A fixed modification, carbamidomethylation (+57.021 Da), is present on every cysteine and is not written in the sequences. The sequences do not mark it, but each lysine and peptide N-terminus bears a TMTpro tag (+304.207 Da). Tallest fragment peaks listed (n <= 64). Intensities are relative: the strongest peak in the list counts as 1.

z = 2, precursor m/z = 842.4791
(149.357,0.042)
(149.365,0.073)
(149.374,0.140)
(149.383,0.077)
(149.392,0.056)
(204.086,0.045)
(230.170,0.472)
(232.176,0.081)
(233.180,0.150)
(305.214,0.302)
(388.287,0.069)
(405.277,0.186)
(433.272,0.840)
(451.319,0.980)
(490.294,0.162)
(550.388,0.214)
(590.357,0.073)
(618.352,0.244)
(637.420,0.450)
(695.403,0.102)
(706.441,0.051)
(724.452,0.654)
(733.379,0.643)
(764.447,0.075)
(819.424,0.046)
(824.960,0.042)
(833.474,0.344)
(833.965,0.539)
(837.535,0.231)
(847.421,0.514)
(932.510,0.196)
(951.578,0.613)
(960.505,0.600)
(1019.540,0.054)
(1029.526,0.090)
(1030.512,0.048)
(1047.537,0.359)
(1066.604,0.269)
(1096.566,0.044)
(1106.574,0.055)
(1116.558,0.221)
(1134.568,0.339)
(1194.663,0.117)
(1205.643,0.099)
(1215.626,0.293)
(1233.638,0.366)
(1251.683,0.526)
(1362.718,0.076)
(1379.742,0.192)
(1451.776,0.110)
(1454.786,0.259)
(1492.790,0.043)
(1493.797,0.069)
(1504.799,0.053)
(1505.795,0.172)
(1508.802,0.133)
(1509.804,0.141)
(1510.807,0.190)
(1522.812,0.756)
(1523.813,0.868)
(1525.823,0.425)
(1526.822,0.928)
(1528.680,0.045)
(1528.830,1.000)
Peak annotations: [(451.319, "y1"), (550.388, "y2"), (637.420, "y3"), (724.452, "y4"), (837.535, "y5"), (951.578, "y6"), (1066.604, "y7"), (1194.663, "y8"), (1251.683, "y9"), (433.272, "b1"), (490.294, "b2"), (618.352, "b3"), (733.379, "b4"), (847.421, "b5"), (960.505, "b6"), (1047.537, "b7"), (1134.568, "b8"), (1233.638, "b9"), (706.441, "y4-H2O"), (1029.526, "b7-H2O"), (1030.512, "b7-NH3"), (1116.558, "b8-H2O"), (1215.626, "b9-H2O"), (405.277, "a1"), (590.357, "a3"), (819.424, "a5"), (932.510, "a6"), (1019.540, "a7"), (1106.574, "a8"), (1205.643, "a9"), (833.474, "precursor-H2O++"), (833.965, "precursor-NH3++"), (305.214, "intact tag")]
Candidates, best first:
* QGQDNLSSVK (confidence 99%)
PTMs: only the fixed ones; Calculated monoisotopic mass: 1682.9448 Da; Error: -0.7 ppm; Share of listed intensity explained: 61%; Bond coverage: 9 of 9; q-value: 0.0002; Source protein: Endoplasmic reticulum resident protein 29 (ERP29, P30040); Residues the ladder does not order: none

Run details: Organism of origin: Homo sapiens. Sample conditions: strain: GSC456; material: glioblastoma stem cells; health: glioblastoma; fraction: 04. Digested with trypsin. Note that the data were acquired on Orbitrap Fusion Lumos with HCD fragmentation.